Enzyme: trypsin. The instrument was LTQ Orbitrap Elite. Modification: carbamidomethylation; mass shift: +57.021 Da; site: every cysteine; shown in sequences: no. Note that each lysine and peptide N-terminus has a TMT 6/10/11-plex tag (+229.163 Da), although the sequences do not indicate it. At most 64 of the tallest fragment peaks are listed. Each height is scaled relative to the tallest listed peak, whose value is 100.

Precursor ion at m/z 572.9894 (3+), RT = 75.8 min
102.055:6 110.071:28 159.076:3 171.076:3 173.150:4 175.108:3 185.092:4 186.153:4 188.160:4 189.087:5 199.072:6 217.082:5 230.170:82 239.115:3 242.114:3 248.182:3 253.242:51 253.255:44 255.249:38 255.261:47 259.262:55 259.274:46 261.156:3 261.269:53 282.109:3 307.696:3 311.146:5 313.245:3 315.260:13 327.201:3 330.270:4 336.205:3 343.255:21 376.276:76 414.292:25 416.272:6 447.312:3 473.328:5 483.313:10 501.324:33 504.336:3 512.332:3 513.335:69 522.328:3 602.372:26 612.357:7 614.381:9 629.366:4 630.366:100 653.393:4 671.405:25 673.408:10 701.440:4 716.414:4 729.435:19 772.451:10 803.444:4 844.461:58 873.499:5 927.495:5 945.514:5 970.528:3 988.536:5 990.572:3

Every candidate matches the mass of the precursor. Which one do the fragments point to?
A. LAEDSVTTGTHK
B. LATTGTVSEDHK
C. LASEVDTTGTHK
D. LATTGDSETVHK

It is C, LASEVDTTGTHK.

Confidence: 0.99
Fragment ions: y1 (376.276) | y2 (513.335) | y3 (614.381) | y3++ (307.696) | y4 (671.405) | y4++ (336.205) | y5 (772.451) | y6 (873.499) | y7 (988.536) | b1 (343.255) | b2 (414.292) | b3 (501.324) | b4 (630.366) | b5 (729.435) | b6 (844.461) | b7 (945.514) | y4-H2O (653.393) | y4-H2O++ (327.201) | b3-H2O (483.313) | b4-H2O (612.357) | b7-H2O (927.495) | a1 (315.260) | a3 (473.328) | a4 (602.372) | a5 (701.440) | internal AS (159.076) | internal SE-CO (189.087) | internal SE-H2O (199.072) | internal SE (217.082) | internal TH (239.115) | imm. E (102.055) | imm. H (110.071) | whole tag (230.170)